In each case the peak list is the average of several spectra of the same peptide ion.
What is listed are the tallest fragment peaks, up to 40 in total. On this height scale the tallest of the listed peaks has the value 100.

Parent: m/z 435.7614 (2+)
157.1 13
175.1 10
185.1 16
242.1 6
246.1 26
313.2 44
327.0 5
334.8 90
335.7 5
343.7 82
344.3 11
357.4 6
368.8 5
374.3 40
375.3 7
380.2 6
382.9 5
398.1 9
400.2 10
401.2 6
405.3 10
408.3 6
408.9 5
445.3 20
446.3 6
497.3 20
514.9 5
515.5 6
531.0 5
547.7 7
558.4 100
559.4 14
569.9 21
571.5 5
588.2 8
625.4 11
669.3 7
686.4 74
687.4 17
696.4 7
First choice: AIQLAQAR, 99%
Mods: none | Calculated monoisotopic mass: 869.5083 Da | Bonds covered: 7 of 7 | Species: Schizosaccharomyces pombe | Order taken from the database: none
Peak annotations:
a_2 or y_1-H2O 157.1
y_1 175.1
b_2 185.1
y_2 246.1
b_3 313.2
y_6^2 343.7
y_3 374.3
y_3 M+1 375.3
y_7^2 400.2
b_4-H2O 408.3
y_4 445.3
y_4 M+1 446.3
b_5 497.3
y_5 558.4
y_5 M+1 559.4
b_6 625.4
y_6-NH3 669.3
y_6 686.4
y_6 M+1 687.4
b_7 696.4

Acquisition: The specimen is from Schizosaccharomyces pombe. The experiment used CID for fragmentation. Low-resolution MS/MS; allow 0.5 m/z on fragment masses.